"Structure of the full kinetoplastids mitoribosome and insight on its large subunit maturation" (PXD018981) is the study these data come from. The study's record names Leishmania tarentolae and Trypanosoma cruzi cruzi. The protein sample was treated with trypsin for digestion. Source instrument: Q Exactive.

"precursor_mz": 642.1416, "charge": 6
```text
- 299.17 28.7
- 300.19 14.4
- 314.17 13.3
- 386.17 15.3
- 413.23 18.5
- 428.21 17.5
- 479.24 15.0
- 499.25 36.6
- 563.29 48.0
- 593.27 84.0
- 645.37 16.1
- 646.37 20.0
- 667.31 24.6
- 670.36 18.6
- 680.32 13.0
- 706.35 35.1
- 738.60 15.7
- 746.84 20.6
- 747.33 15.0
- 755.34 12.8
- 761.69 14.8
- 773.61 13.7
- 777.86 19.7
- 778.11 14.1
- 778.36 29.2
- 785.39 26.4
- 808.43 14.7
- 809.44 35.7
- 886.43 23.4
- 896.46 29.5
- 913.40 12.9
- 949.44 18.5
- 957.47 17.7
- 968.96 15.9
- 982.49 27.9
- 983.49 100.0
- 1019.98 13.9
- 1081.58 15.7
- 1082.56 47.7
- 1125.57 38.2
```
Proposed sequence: NAIEALQSAEATSHAASSATSGTAKHDDPAATDEKHTR
Estimated confidence: 90%
Modifications: none
Formula: C156H251N51O63
Mass error: +1.4 ppm
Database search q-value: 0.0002
From protein: Mitochondrial SSU ribosomal protein (ECC02_002768, A0A7J6YC73)
Residues: 308-345
Taxon: Trypanosoma cruzi
Assigned peaks:
* 299.17 = b3
* 314.17 = int AIE
* 413.23 = y3
* 428.21 = b4
* 479.24 = y8^2
* 499.25 = b5
* 563.29 = y10^2
* 670.36 = y5
* 746.84 = y13^2
* 761.69 = y22^3
* 785.39 = y6
* 886.43 = y7
* 957.47 = y8
* 968.96 = y18^2
* 1019.98 = b22-NH3^2
* 1125.57 = y10